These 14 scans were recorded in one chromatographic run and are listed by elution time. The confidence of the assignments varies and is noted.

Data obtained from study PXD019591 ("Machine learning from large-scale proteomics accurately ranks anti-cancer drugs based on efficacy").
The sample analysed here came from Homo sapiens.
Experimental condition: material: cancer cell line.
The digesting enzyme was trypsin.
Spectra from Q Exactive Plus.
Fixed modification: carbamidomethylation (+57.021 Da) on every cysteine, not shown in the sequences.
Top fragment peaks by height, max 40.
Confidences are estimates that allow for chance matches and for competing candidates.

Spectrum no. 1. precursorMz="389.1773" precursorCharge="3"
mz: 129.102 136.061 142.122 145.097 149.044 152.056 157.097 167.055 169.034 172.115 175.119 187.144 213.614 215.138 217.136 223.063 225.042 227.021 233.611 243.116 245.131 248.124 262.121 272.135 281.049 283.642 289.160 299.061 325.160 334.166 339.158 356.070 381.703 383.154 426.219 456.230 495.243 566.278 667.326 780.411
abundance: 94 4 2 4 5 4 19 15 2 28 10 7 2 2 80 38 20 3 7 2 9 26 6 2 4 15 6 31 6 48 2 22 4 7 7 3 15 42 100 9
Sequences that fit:
#1 GVMITAS[+79.9663]HNR	99%
Monoisotopic mass: 1164.5111 Da
Mass error: -0.9 ppm
From protein: Glucose 1,6-bisphosphate synthase (PGM2L1, Q6PCE3)
Assignments: {"129.102": "a2+", "157.097": "b2+", "175.119": "y1+", "187.144": "internal IT-CO", "213.614": "y3++", "215.138": "internal IT", "217.136": "internal MI-CO", "245.131": "internal MI", "248.124": "y4-H3PO4++", "272.135": "y2-NH3+", "283.642": "y5-H3PO4++", "289.160": "y2+", "334.166": "y6-H3PO4++", "383.154": "y6++", "426.219": "y3+", "456.230": "y8-H3PO4++", "495.243": "y4-H3PO4+", "566.278": "y5-H3PO4+", "667.326": "y6-H3PO4+", "780.411": "y7-H3PO4+"}

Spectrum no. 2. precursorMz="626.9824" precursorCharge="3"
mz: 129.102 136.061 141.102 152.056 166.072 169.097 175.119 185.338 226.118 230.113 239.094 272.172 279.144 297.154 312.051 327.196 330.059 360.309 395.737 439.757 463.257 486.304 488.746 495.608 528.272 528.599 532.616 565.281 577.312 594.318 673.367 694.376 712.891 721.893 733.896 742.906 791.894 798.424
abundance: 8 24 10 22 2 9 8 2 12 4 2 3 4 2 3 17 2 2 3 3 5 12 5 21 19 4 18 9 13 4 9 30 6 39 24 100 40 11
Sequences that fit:
#1 APQPPSLPDRS[+79.9663]PRPQR	90%
Monoisotopic mass: 1877.9261 Da
Mass error: -0.4 ppm
From protein: Synaptopodin (SYNPO, Q8N3V7)
Assignments: {"141.102": "a2+", "169.097": "b2+", "175.119": "y1+", "226.118": "internal PQ", "279.144": "b3-H2O+", "297.154": "b3+", "327.196": "y5++", "439.757": "y7-H3PO4++", "488.746": "y7++", "594.318": "precursor-H3PO4+++", "673.367": "b7-H2O+", "694.376": "y12-H3PO4++", "742.906": "y13-H3PO4++", "791.894": "y13++"}

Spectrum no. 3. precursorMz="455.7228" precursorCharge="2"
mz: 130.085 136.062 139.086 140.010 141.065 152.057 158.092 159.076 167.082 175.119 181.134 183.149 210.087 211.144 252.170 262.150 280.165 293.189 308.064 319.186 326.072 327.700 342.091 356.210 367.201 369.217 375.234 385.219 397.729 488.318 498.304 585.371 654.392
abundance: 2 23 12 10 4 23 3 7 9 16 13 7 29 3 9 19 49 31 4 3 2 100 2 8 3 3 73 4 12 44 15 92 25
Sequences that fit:
#1 GTS[+79.9663]PLLSR	99%
Monoisotopic mass: 909.4321 Da
Mass error: -1.2 ppm
From protein: La-related protein 6 (LARP6, Q9BRS8)
Assignments: {"141.065": "b2-H2O+", "158.092": "y1-NH3+", "159.076": "b2+", "175.119": "y1+", "183.149": "internal PL-CO", "211.144": "internal PL", "262.150": "y2+", "293.189": "y5++", "308.064": "b3-H2O+", "326.072": "b3+", "327.700": "y6-H3PO4++", "375.234": "y3+", "488.318": "y4+", "585.371": "y5+", "654.392": "y6-H3PO4+"}

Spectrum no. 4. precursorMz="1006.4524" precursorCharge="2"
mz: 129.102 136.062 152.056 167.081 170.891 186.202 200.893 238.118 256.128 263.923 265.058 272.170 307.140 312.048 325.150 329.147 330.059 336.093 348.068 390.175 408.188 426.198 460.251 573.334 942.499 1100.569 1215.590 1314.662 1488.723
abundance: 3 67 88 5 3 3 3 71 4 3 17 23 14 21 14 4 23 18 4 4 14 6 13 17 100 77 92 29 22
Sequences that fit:
#1 S[+79.9663]PASTSSVN[+0.9840]GTPGSQLSTPR	90%
Monoisotopic mass: 2010.8895 Da
Mass error: +0.3 ppm
From protein: Serine/threonine-protein kinase DCLK1 (DCLK1, O15075)
Assignments: {"167.081": "b2-H3PO4+", "238.118": "b3-H3PO4+", "256.128": "internal PAS", "265.058": "b2+", "272.170": "y2+", "325.150": "b4-H3PO4+", "336.093": "b3+", "426.198": "b5-H3PO4+", "460.251": "y4+", "573.334": "y5+", "942.499": "y9+", "1100.569": "y11+", "1215.590": "y12+", "1314.662": "y13+", "1488.723": "y15+"}

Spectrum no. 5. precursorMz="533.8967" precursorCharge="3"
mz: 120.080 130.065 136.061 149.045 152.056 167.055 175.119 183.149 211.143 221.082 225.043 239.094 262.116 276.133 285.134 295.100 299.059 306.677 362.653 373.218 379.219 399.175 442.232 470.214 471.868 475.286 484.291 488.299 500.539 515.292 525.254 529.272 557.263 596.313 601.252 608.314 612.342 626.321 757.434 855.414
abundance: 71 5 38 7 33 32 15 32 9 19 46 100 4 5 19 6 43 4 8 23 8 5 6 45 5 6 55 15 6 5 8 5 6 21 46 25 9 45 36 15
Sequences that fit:
#1 HFNAMFQPSS[+79.9663]PTR	80%
#2 HFNAMFQPS[+79.9663]SPTR	20%
Positional isomers that this scan does not fully resolve.
From protein: General transcription factor 3C polypeptide 2 (GTF3C2, Q8WUA4)
Assignments (best match): {"120.080": "F immonium", "175.119": "y1+", "285.134": "b2+", "362.653": "y6++", "373.218": "y3+", "399.175": "b3+", "470.214": "b4+", "529.272": "y5-H3PO4+", "601.252": "b5+", "626.321": "y6-H3PO4+"}

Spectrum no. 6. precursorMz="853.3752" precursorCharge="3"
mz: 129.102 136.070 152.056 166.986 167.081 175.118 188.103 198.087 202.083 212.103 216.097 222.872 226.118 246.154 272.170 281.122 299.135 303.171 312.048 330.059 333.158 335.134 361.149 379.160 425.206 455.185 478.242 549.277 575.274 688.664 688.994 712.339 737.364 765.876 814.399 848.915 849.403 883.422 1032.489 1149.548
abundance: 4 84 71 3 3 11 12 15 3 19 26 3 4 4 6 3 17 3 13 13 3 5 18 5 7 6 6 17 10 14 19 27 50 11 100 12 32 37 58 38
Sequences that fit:
#1 NTYPNSSS[+79.9663]PGPGGLGGSVHYATMAR	90%
Monoisotopic mass: 2557.1057 Da
Mass error: -0.8 ppm
From protein: Dedicator of cytokinesis protein 7 (DOCK7, Q96N67)
Assignments: {"175.118": "y1+", "188.103": "a2+", "198.087": "b2-H2O+", "202.083": "internal NS", "212.103": "internal PN", "216.097": "b2+", "246.154": "y2+", "281.122": "internal PNS-H2O", "299.135": "internal PNS", "361.149": "b3-H2O+", "379.160": "b3+", "425.206": "y7++", "478.242": "y4+", "549.277": "y5+", "575.274": "y11++", "712.339": "y6+", "737.364": "y15++", "765.876": "y16++", "814.399": "y17++", "848.915": "y18-H3PO4++", "849.403": "y7+", "1149.548": "y11+"}

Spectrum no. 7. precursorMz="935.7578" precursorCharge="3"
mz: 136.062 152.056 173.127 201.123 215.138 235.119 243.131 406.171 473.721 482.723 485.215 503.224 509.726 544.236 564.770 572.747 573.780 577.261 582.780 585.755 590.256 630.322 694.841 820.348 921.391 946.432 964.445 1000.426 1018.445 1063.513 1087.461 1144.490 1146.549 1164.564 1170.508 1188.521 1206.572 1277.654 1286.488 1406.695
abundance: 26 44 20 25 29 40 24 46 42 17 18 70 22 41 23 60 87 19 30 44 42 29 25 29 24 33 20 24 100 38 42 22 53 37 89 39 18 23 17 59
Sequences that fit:
#1 VTPDHVQNTATLEITS[+79.9663]PTTESPHSY	98%
Monoisotopic mass: 2804.2542 Da
Mass error: -0.9 ppm
From protein: Filamin A-interacting protein 1-like (FILIP1L, Q4L180)
Assignments: {"173.127": "a2+", "201.123": "b2+", "215.138": "internal TL", "235.119": "internal PH", "243.131": "internal LE", "406.171": "y3+", "485.215": "y4-H2O+", "503.224": "y4+", "509.726": "y9++", "544.236": "y10-H3PO4++", "573.780": "b11-H2O++", "582.780": "b11++", "590.256": "y5+", "630.322": "b12-H2O++", "694.841": "b13-H2O++", "820.348": "y7+", "921.391": "y8+", "1000.426": "y9-H2O+", "1018.445": "y9+", "1063.513": "b10+", "1087.461": "y10-H3PO4+", "1146.549": "b11-H2O+", "1164.564": "b11+", "1188.521": "y11-H3PO4+", "1277.654": "b12+", "1286.488": "y11+", "1406.695": "b13+"}

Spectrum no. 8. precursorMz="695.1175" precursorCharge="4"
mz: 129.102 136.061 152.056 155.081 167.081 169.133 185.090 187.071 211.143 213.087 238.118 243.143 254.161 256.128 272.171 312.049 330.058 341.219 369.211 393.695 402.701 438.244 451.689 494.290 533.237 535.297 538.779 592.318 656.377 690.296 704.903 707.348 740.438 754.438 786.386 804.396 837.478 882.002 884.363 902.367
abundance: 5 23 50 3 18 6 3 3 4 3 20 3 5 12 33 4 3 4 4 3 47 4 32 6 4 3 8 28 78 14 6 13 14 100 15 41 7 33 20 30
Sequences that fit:
#1 NKPRPPPLSPLGGPVPSALPN[+0.9840]GPPS[+79.9663]PR	90%
Monoisotopic mass: 2776.4425 Da
Mass error: -0.6 ppm
From protein: Cdc42-interacting protein 4 (TRIP10, Q15642)
Assignments: {"155.081": "internal GP", "167.081": "internal SP-H2O", "185.090": "internal SP", "211.143": "internal PL", "213.087": "internal PN[+0.9840]", "238.118": "internal PSA-H2O", "243.143": "b2+", "254.161": "y2-H2O+", "256.128": "internal PSA", "272.171": "y2+", "369.211": "internal PSAL", "402.701": "y8-H3PO4++", "438.244": "y4-H3PO4+", "451.689": "y8++", "494.290": "b9++", "535.297": "y5-H3PO4+", "592.318": "y6-H3PO4+", "656.377": "b13++", "690.296": "y6+", "704.903": "b14++", "707.348": "y7-H3PO4+", "754.438": "b15++", "804.396": "y8-H3PO4+", "837.478": "b17-H2O++", "882.002": "b18++", "884.363": "y8-H2O+", "902.367": "y8+"}

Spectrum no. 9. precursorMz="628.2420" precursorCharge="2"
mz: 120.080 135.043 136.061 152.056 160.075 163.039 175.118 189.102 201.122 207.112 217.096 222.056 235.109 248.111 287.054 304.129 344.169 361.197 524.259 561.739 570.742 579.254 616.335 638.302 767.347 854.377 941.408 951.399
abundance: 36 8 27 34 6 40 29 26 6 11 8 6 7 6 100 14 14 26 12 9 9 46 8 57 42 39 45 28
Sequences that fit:
#1 S[+79.9663]FSSENYWR	99%
Monoisotopic mass: 1254.4707 Da
Mass error: -1.0 ppm
From protein: RNA demethylase ALKBH5 (ALKBH5, Q6P6C2)
Assignments: {"120.080": "F immonium", "175.118": "y1+", "207.112": "internal FS-CO", "217.096": "b2-H3PO4+", "235.109": "internal FS", "304.129": "b3-H3PO4+", "344.169": "y2-NH3+", "361.197": "y2+", "524.259": "y3+", "579.254": "precursor-H3PO4++", "638.302": "y4+", "767.347": "y5+", "854.377": "y6+", "941.408": "y7+"}

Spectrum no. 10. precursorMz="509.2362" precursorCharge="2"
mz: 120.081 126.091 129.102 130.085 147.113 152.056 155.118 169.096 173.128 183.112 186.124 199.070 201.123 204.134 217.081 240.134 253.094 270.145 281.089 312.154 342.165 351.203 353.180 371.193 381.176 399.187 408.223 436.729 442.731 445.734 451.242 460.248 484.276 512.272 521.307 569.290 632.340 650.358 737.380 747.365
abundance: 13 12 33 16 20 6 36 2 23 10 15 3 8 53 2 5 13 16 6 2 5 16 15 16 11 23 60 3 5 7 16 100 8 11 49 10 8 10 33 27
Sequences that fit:
#1 S[+79.9663]LSEIGFGK	98%
Monoisotopic mass: 1016.4580 Da
Mass error: -0.1 ppm
Assignments: {"120.081": "F immonium", "129.102": "y1-H2O+", "130.085": "y1-NH3+", "147.113": "y1+", "173.128": "internal LS-CO", "183.112": "b2-H3PO4+", "186.124": "y2-H2O+", "199.070": "internal SE-H2O", "201.123": "internal LS", "204.134": "y2+", "217.081": "internal SE", "253.094": "a2+", "270.145": "b3-H3PO4+", "281.089": "b2+", "351.203": "y3+", "399.187": "b4-H3PO4+", "408.223": "y4+", "460.248": "precursor-H3PO4++", "512.272": "b5-H3PO4+", "521.307": "y5+", "569.290": "b6-H3PO4+", "632.340": "y6-H2O+", "737.380": "y7+"}

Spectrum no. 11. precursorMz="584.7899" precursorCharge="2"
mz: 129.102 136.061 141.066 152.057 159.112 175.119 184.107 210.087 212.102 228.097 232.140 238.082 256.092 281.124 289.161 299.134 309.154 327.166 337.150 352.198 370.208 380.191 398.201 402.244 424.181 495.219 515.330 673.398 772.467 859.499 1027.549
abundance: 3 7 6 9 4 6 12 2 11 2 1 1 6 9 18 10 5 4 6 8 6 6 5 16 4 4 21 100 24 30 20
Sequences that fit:
#1 AS[+79.9663]ASVSALIGGR	99%
Monoisotopic mass: 1167.5649 Da
Mass error: +0.3 ppm
From protein: Isoform Crk-I of Adapter molecule crk (CRK, P46108-2)
Assignments: {"141.066": "b2-H3PO4+", "175.119": "y1+", "212.102": "b3-H3PO4+", "232.140": "y2+", "289.161": "y3+", "299.134": "b4-H3PO4+", "398.201": "b5-H3PO4+", "402.244": "y4+", "515.330": "y5+", "673.398": "y7+", "772.467": "y8+", "859.499": "y9+"}

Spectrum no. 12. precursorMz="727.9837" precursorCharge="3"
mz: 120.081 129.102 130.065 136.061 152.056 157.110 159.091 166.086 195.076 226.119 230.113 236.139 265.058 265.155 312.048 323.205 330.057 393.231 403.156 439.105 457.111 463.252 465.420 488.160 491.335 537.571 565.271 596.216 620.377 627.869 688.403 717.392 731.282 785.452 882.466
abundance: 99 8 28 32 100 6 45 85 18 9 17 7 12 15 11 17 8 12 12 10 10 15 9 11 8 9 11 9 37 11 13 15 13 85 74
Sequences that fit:
#1 DKDDQEWES[+79.9663]PSPPKPTVF	75%
#2 DKDDQEWESPS[+79.9663]PPKPTVF	15%
Positional isomers that this scan does not fully resolve.
From protein: Death-associated protein 1 (DAP, P51397)
Assignments (best match): {"120.081": "F immonium", "159.091": "W immonium", "166.086": "y1+", "226.119": "b2-H2O+", "265.058": "internal S[+79.9663]P", "265.155": "y2+", "323.205": "internal PPK", "393.231": "y7++", "463.252": "y4+", "488.160": "internal DDQE", "620.377": "internal PPKPTV", "688.403": "y6+", "731.282": "b6+", "785.452": "y7+"}

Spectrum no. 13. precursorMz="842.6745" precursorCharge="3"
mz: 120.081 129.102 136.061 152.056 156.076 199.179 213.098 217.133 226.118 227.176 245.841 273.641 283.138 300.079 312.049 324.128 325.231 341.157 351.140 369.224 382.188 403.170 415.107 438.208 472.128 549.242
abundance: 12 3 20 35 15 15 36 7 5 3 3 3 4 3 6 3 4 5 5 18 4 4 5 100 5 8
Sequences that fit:
#1 LLSVHDFDFEGDS[+79.9663]DDSTQPQGH	20%
#2 LLSVHDFDFEGDSDDS[+79.9663]TQPQGH	20%
#3 LLS[+79.9663]VHDFDFEGDSDDSTQPQGH	15%
#4 LLSVHDFDFEGDSDDST[+79.9663]QPQGH	5%
#5 another sequence or form	40%
Positional isomers that this scan does not fully resolve.
Assignments (best match): {"120.081": "F immonium", "156.076": "y1+", "199.179": "a2+", "213.098": "y2+", "226.118": "internal QP", "227.176": "b2+", "283.138": "internal PQG", "324.128": "y3-NH3+", "341.157": "y3+", "438.208": "y4+", "549.242": "y5-NH3+"}

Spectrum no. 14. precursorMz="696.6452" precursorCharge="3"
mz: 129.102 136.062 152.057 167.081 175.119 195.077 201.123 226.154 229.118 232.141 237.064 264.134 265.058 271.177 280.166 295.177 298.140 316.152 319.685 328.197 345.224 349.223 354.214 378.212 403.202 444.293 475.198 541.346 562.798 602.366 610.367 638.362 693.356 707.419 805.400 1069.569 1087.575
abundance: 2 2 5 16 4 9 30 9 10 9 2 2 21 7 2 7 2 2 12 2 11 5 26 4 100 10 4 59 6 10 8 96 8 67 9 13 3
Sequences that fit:
#1 DLSTS[+79.9663]PKPS[+79.9663]PIPS[+79.9663]PVLGR	60%
#2 DLST[+79.9663]SPKPS[+79.9663]PIPS[+79.9663]PVLGR	15%
#3 DLST[+79.9663]S[+79.9663]PKPSPIPS[+79.9663]PVLGR	10%
#4 another sequence or form	15%
Positional isomers that this scan does not fully resolve.
From protein: EH domain-binding protein 1 (EHBP1, Q8NDI1)
Assignments (best match): {"175.119": "y1+", "201.123": "a2+", "226.154": "internal PK", "229.118": "b2+", "232.141": "y2+", "237.064": "internal S[+79.9663]P-CO", "265.058": "internal S[+79.9663]P", "271.177": "y5++", "298.140": "b3-H2O+", "316.152": "b3+", "328.197": "y3-NH3+", "345.224": "y3+", "354.214": "y7-H3PO4++", "403.202": "y7++", "444.293": "y4+", "475.198": "internal PS[+79.9663]PI", "541.346": "y5+", "610.367": "y6-H3PO4+", "707.419": "y7-H3PO4+", "805.400": "y7+"}